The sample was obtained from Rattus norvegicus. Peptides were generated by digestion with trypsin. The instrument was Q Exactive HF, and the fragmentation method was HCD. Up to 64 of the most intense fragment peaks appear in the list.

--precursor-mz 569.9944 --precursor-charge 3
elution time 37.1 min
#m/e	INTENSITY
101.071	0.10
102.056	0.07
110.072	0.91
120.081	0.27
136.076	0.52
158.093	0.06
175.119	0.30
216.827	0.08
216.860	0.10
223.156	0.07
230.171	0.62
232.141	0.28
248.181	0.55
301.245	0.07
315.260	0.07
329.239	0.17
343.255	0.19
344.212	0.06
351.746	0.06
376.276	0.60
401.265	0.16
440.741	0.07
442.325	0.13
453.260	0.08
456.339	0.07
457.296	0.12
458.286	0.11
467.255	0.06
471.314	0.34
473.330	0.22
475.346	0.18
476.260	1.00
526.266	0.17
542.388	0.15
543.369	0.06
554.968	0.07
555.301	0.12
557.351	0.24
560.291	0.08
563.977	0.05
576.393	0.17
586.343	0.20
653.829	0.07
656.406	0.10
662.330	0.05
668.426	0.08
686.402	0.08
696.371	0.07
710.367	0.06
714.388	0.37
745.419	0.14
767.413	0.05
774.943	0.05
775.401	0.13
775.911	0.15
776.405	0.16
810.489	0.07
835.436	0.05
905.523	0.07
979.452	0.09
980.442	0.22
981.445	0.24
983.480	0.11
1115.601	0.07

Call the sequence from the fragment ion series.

Precursor m/z 569.9944, charge 3+, neutral mass 1706.961 Da.

The y ions, taken from the C-terminus, build up from water plus a proton (19.018):
y1 376.276: +357.258 = K(+229.16)
y2 475.346: +99.070 = V
y3 576.393: +101.047 = T
y5 810.489: +234.096 = a gap consistent with A + Y, or F + S, or H + P
Last y ion to MH+: 897.48 = a gap of unknown composition

The b series goes from the N-terminus, and its starting value is a proton (1.007):
b1 344.212: +343.205 = N with the terminal +229.16
b2 457.296: +113.084 = L/I
b3 586.343: +129.047 = E
b4 714.388: +128.045 = Q

b 714.388 plus y 810.489 differs from the neutral mass plus two protons by 184.10 = a gap consistent with P + S

That gives (+229.16)-NLEQ[184.10 Da][234.096 Da]TVK(+229.16); these steps do not settle the rest. L = Leu or Ile.

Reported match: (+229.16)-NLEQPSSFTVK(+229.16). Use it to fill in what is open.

Gap 184.10 -> PS (184.085)
Gap 234.096 -> SF (234.100)
Calculated mass 1706.961 Da; observed 1706.961 Da.

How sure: confident
Fragment matches: imm(Q) 101.071; imm(E) 102.056; imm(F) 120.081; tag ion 230.171; b1 344.212; y1 376.276; b2 457.296; y2 475.346; y3 576.393; b3 586.343; a4 686.402; b4 714.388; y5 810.489